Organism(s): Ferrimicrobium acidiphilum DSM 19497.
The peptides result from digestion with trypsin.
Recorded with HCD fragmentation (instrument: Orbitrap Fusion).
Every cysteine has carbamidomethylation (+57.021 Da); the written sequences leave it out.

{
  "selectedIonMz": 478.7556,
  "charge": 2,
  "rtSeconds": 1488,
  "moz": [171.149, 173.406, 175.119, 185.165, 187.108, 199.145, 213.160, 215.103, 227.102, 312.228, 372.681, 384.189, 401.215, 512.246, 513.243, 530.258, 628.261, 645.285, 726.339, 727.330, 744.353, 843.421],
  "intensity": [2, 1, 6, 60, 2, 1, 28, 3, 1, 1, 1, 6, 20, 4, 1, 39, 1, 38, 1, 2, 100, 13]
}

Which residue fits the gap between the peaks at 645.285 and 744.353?
gap=99.068; residue=valine (V); residue mass=99.068

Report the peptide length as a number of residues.
Length: 8 residues.

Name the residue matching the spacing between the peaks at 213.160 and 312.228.
Delta = 99.068; match: valine (V) (residue mass 99.068).

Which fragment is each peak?
175.119 → y1
401.215 → y3
530.258 → y4
645.285 → y5
744.353 → y6
372.681 → y6++
843.421 → y7
213.160 → b2
312.228 → b3
384.189 → y3-NH3
512.246 → y4-H2O
628.261 → y5-NH3
726.339 → y6-H2O
727.330 → y6-NH3
185.165 → a2
171.149 → internal VV-CO
187.108 → internal VD-CO
199.145 → internal VV
215.103 → internal VD
227.102 → internal EP

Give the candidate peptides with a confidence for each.
LVVDEPER, 99%